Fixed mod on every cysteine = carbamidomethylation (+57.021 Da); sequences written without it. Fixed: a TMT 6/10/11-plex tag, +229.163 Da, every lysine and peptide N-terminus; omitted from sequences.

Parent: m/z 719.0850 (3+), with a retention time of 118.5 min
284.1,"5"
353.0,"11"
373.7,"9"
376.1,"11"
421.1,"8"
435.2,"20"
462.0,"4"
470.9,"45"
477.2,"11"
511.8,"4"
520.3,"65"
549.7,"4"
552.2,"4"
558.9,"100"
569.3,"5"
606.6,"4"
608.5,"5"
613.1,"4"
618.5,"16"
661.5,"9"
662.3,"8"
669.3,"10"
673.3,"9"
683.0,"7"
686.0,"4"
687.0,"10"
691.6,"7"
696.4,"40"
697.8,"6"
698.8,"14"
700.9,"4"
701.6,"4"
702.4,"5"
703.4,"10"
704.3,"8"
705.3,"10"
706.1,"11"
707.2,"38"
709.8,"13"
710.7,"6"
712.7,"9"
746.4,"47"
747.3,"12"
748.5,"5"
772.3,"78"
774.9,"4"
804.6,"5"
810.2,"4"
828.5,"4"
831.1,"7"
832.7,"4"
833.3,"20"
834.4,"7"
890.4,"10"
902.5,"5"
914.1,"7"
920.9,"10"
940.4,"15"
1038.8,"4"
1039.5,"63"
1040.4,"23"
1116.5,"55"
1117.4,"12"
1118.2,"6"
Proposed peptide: DTLNPVAVPVSSPTATK (99%)
Mods: only the fixed ones | Monoisotopic mass: 2154.2302 Da | Matched intensity: 62% | Source protein: La-related protein 4 (Larp4, Q8BWW4) | Protein positions: 568-584 | Residues whose order the peaks leave open: D1-N4, P5-V6, P9-V10, P13-A15
Explained peaks: y5^2 = 373.7 | y1 = 376.1 | b6^2 = 435.2 | b7^2 = 470.9 | y2 = 477.2 | b8^2 = 520.3 | y9-18^2 = 549.7 | y9^2 = 558.9 | b10^2 = 618.5 | b11^2 = 661.5 | b4 = 673.3 | b12-18^2 = 696.4 | b12^2 = 705.3 | y5 = 746.4 | y5+i = 747.3 | y6 = 833.3 | y6+i = 834.4 | b16^2 = 890.4 | b7 = 940.4 | b8 = 1039.5 | b8+i = 1040.4 | y9 = 1116.5 | y9+i = 1117.4

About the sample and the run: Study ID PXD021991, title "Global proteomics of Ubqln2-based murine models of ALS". The study's record names Homo sapiens and Mus musculus. Sample details: material: hippocampus; tmt channels: Ubqln2 knockout and wild type littermates mixed; method: TMT10-plex SPS-MS3, Orbitrap Fusion; fraction: 7. Cleaved with trypsin. Peptides were fragmented with CID. The fragment scans are low resolution (about ±0.5 m/z).